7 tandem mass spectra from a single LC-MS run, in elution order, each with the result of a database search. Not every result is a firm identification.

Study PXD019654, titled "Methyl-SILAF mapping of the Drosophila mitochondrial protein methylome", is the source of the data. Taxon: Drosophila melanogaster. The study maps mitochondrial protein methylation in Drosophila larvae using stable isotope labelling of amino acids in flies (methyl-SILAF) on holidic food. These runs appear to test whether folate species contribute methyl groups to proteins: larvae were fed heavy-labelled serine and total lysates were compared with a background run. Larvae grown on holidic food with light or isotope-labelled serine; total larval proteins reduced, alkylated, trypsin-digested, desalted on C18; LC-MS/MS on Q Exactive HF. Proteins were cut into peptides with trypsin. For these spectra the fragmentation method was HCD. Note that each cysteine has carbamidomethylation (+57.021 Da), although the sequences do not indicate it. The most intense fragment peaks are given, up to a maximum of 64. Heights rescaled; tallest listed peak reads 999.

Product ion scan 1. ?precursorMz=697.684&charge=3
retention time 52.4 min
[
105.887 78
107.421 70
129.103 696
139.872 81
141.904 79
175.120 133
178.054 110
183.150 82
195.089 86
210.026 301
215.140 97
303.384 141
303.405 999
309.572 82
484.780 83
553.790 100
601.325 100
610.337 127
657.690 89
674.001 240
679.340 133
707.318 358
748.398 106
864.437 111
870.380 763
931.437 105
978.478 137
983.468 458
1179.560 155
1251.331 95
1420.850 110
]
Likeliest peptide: KVAEHGNQNKLYGCEVSR selected as M+2 (90%)
Peaks accounted for: 870.380: y7; 983.468: y8; 707.318: y6; 978.478: b9; 175.120: y1; 610.337: b11²⁺; 864.437: b8; 931.437: y16²⁺; 553.790: b10²⁺; 601.325: b11-H2O²⁺

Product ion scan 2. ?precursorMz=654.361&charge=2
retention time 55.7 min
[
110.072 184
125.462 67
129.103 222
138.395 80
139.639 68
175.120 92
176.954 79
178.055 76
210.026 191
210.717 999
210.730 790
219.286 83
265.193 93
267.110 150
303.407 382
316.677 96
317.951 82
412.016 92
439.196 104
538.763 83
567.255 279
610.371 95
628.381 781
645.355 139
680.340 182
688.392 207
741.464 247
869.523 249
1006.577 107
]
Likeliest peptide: ATEHQIPDRLK (90%)
Peaks accounted for: 628.381: y5; 567.255: b5; 869.523: y7; 741.464: y6; 129.103: y1-H2O; 110.072: imm H; 680.340: b6; 645.355: precursor-H2O²⁺; 1006.577: y8; 439.196: b4; 610.371: y5-H2O

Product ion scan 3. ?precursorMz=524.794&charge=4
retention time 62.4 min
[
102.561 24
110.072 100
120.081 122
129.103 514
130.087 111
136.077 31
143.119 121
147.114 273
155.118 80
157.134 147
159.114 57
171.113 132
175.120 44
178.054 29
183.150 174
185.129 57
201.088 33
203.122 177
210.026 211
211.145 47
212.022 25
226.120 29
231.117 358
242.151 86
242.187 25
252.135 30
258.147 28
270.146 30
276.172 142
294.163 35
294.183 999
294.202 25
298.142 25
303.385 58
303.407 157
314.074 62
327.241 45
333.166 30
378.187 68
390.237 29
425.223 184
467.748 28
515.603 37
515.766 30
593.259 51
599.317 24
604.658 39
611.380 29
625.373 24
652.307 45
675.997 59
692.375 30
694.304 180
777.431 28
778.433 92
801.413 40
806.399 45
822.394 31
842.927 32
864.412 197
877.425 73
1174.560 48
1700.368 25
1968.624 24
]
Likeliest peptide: VAIPIGNKKPEAAAESEKDK selected as M+1 (90%)
Peaks accounted for: 129.103: y1-H2O; 147.114: y1; 171.113: b2; 143.119: a2; 130.087: y1-NH3; 877.425: y8; 1174.560: y11; 806.399: y7; 801.413: y15²⁺; 604.658: y17³⁺; 515.603: y14³⁺; 390.237: y3

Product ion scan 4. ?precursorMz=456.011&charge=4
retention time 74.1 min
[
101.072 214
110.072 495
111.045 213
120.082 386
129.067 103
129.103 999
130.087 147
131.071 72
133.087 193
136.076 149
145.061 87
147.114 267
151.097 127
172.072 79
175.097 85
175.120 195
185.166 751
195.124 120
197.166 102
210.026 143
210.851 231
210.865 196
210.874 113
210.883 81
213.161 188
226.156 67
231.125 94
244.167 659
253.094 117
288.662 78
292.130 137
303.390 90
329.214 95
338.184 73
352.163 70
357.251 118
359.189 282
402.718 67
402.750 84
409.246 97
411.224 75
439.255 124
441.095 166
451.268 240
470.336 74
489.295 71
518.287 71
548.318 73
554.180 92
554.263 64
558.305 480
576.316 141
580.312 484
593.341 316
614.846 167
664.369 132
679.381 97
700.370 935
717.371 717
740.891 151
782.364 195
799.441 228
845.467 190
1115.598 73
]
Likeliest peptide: KLVDHIGNVKHELYR (75%)
Peaks accounted for: 717.371: y5; 110.072: imm H; 580.312: y4; 558.305: y9²⁺; 593.341: b5; 359.189: y5²⁺; 451.268: y3; 175.120: y1; 845.467: y6; 614.846: y10²⁺; 740.891: y12²⁺; 136.076: imm Y; 576.316: b5-NH3; 288.662: b5-NH3²⁺; 338.184: y2; 1115.598: y9; 352.163: int. VDH

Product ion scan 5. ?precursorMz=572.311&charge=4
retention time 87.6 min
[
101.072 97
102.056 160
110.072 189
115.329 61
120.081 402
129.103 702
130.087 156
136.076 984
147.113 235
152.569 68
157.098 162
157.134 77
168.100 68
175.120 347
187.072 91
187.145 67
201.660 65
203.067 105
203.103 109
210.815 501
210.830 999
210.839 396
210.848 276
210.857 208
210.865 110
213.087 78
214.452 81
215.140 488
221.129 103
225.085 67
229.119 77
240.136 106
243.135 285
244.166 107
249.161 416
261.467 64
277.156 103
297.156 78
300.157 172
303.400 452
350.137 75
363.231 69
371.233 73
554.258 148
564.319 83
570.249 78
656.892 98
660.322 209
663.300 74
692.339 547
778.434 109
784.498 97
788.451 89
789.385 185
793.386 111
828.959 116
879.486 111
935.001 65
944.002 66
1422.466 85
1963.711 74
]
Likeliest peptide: LEGVETTNEDQKLGVEIVRR selected as M+1 (90%)
Peaks accounted for: 215.140: a2; 175.120: y1; 243.135: b2; 300.157: b3; 102.056: imm E; 828.959: y14²⁺; 879.486: y15²⁺; 778.434: y13²⁺; 656.892: y11²⁺; 101.072: imm Q; 944.002: y16²⁺; 935.001: y16-H2O²⁺

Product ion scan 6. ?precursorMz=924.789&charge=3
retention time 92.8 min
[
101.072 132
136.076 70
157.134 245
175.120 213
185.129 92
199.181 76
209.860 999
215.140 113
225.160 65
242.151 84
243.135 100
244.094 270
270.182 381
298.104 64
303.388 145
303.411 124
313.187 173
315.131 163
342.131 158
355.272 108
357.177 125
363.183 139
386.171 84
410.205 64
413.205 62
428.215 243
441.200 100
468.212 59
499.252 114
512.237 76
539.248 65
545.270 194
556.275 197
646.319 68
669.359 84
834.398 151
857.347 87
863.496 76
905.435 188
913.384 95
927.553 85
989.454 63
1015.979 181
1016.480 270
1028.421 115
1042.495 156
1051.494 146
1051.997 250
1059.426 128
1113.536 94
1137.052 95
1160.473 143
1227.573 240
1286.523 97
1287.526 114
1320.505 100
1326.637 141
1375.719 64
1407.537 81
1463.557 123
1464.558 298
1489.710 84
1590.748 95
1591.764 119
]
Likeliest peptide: AIQDAGIAPEDVTYVNAHATSTPTGDR selected as M+2 (99%)
Peaks accounted for: 1016.480: y19²⁺+i; 244.094: int. DAG; 1051.997: y20²⁺+i; 157.134: a2; 428.215: b4; 1227.573: y12; 175.120: y1; 556.275: b6; 545.270: y5; 905.435: y9; 1015.979: y19²⁺; 313.187: b3; 315.131: int. QDA; 342.131: int. PED; 1042.495: y10; 834.398: y8; 1051.494: y20²⁺; 1326.637: y13; 101.072: imm Q; 357.177: int. IQD; 1591.764: y15+i; 499.252: b5; 441.200: int. PEDV; 1590.748: y15; 1113.536: y11; 185.129: b2; 242.151: int. AGI; 669.359: b7; 1489.710: y14; 136.076: imm Y; 646.319: y6; 539.248: b6-NH3; 410.205: b4-H2O

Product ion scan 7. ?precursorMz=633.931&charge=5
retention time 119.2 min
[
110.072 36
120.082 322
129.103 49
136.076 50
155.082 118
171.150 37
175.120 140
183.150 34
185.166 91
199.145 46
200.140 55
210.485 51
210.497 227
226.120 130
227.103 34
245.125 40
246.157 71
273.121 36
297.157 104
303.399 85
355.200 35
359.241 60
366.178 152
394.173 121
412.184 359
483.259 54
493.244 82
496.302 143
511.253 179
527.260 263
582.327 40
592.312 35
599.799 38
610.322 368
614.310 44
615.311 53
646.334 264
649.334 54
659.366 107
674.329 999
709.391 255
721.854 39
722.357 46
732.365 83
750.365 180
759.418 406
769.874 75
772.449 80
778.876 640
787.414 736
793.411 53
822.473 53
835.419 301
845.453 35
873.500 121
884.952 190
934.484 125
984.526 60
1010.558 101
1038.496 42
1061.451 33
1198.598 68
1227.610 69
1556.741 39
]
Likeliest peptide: REPSGFLPGAADVVVIGGGSAGCHTLYHLAR selected as M+1 (99%)
Peaks accounted for: 674.329: b6; 787.414: b7; 778.876: y15²⁺; 759.418: a7; 412.184: int. PGAAD; 120.082: imm F; 835.419: y16²⁺; 646.334: a6; 527.260: b5; 884.952: y17²⁺; 750.365: y14²⁺; 511.253: int. PGAADV; 366.178: b3-NH3; 496.302: y4; 175.120: y1; 226.120: int. PGA; 934.484: y18²⁺; 873.500: y7; 155.082: int. PG; 659.366: y5; 297.157: int. PGAA; 1010.558: y8; 772.449: y6; 769.874: y15-H2O²⁺; 246.157: y2; 1227.610: y10; 1198.598: b12; 359.241: y3; 649.334: b13²⁺; 793.411: y24³⁺; 136.076: imm Y; 199.145: int. VV; 722.357: y13²⁺+i; 614.310: y10²⁺; 1556.741: y15; 721.854: y13²⁺; 599.799: b12²⁺; 171.150: int. VV-CO; 273.121: int. GGSA; 110.072: imm H; 227.103: int. EP